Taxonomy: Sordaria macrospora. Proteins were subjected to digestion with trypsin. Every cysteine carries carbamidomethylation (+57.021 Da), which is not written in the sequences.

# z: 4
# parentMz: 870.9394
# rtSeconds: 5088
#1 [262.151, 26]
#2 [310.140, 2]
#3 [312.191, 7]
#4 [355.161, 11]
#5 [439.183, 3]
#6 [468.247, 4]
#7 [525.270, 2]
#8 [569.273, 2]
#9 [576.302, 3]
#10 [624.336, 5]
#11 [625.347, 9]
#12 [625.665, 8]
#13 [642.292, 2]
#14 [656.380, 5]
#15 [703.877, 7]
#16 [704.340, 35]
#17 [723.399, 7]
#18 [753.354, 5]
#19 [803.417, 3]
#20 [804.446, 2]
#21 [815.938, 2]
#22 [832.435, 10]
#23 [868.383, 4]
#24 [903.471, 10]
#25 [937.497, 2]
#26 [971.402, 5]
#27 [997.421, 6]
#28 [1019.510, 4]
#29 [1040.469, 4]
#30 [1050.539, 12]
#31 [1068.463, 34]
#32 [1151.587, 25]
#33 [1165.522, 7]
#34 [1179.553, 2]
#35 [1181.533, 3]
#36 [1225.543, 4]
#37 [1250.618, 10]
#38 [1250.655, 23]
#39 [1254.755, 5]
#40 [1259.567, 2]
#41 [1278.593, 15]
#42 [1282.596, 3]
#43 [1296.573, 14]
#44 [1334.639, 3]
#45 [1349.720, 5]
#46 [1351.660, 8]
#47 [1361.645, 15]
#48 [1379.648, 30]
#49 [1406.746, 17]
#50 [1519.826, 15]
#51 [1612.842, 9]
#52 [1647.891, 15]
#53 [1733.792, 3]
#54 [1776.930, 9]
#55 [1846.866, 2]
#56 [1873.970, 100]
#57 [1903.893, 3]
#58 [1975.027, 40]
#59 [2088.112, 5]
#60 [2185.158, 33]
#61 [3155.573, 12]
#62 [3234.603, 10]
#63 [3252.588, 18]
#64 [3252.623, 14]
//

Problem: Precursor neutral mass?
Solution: From (m/z − 1.00728) × 4 we get 3479.728 Da.

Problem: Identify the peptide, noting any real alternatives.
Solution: DLPPN(deam)EWKDEAPLTPEQLGVVTFAKPVMDSR
Estimated confidence: 0.90
Other contenders: none

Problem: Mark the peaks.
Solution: 262.151 y2+; 310.140 int PPN(deam); 312.191 int PLT; 355.161 int PEQ; 439.183 int PPN(deam)E; 468.247 int PEQL; 525.270 int PEQLG; 576.302 y10++; 624.336 int PEQLGV; 703.877 y13++; 704.340 y6+; 753.354 int PPN(deam)EWK; 815.938 y15-NH3++; 832.435 y7+; 903.471 y8+; 937.497 y17++; 1050.539 y9+; 1151.587 y10+; 1225.543 b10+; 1250.655 y11+; 1296.573 b11+; 1349.720 y12+; 1406.746 y13+; 1519.826 y14+; 1647.891 y15+; 1776.930 y16+; 1873.970 y17+; 1975.027 y18+; 2088.112 y19+; 2185.158 y20+; 3155.573 y28+; 3234.603 y29-H2O+; 3252.623 y29+